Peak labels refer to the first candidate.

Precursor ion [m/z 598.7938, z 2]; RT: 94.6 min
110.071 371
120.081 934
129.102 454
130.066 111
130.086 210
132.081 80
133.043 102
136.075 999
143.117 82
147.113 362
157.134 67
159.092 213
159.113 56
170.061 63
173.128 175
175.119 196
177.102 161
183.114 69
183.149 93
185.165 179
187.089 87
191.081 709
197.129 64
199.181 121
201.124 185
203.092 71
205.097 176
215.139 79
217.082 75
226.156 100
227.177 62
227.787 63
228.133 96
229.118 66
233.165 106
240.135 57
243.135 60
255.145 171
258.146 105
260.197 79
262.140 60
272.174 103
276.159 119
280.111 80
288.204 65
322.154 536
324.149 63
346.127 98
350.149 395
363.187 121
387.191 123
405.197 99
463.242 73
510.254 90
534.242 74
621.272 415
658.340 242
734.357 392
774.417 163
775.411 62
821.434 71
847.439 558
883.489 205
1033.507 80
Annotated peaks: 147.11 [y1], 405.20 [y3], 534.24 [y4], 621.27 [y5], 734.36 [y6], 847.44 [y7], 350.15 [b2], 129.10 [y1-H2O], 130.09 [y1-NH3], 258.15 [y2-H2O], 387.19 [y3-H2O], 322.15 [a2], 173.13 [int IS-CO], 183.11 [int IS-H2O], 199.18 [int LI-CO], 201.12 [int IS], 217.08 [int SE], 227.18 [int LI], 136.08 [Imm-Y], 159.09 [Imm-W]
Likeliest peptide: YWLISEEEK
Reliability: secure
Molecular formula: C56H81N11O18; Calculated mass: 1195.5761 Da; Bonds covered: 6 of 8; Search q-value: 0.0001; Protein: F-box only protein 3 (Fbxo3, Q9DC63); Protein positions: 60-68; Neutral mass: 1195.573 Da

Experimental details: The origin of the sample is Mus musculus. The study asks how changes in global protein synthesis rates alter protein degradation and dilution rates in mammalian cells. It combines live-cell imaging and modelling with label-free proteomics of mouse fibroblasts (NIH/3T3) and mouse embryonic stem cells (CGR8) treated with cycloheximide or DMSO vehicle. Digestion: trypsin. How were the spectra acquired? On Orbitrap Exploris 480, using HCD.